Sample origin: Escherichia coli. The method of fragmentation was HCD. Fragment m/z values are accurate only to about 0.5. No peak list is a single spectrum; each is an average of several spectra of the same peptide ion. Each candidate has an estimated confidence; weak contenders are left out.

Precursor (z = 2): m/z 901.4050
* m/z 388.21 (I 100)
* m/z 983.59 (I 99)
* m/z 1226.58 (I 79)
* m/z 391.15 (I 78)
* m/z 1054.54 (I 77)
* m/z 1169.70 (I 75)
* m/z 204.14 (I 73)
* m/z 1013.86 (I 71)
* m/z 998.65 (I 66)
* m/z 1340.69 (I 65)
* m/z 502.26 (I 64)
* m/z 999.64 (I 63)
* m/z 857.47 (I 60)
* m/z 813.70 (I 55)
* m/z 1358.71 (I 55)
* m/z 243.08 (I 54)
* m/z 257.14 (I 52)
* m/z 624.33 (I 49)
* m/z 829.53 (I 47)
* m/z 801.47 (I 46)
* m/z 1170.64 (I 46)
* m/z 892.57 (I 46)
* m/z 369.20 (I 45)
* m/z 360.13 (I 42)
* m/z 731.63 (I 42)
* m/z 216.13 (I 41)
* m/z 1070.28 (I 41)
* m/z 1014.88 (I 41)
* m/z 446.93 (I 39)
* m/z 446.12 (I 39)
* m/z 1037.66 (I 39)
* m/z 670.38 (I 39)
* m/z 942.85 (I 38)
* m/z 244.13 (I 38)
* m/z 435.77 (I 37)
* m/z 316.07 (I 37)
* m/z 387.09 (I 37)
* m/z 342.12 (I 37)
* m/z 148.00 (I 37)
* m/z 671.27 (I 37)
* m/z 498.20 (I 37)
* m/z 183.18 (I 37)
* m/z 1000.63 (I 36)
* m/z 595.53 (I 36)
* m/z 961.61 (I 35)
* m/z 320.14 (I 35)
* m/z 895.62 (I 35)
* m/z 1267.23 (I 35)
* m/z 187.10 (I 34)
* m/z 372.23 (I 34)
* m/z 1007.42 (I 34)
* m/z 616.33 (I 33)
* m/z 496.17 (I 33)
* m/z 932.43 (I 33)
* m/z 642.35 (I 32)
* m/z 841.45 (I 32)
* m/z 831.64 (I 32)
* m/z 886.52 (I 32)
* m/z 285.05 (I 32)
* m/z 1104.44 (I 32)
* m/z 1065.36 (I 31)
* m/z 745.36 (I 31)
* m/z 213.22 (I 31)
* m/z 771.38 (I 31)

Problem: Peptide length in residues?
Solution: 18 residues in total.

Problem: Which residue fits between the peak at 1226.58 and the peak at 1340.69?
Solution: The observed gap, 114.11, agrees with the residue mass of asparagine (N), 114.04.

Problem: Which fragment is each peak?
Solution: 204.14 [y(2)+ +GK], 388.21 [y(4)+ +AI], 983.59 [y(9)+], 1054.54 [y(10)+ +A], 1169.70 [y(11)+ +D], 1226.58 [y(12)+ +G], 1340.69 [y(13)+ +N], 391.15 [b(4)+], 892.57 [precursor-H2O++], 1170.64 [y(11)+ iso1]

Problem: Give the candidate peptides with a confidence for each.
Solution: AGFDANGDAGEDFFAIGK
Confidence in the match: firm, 99%
Next best: none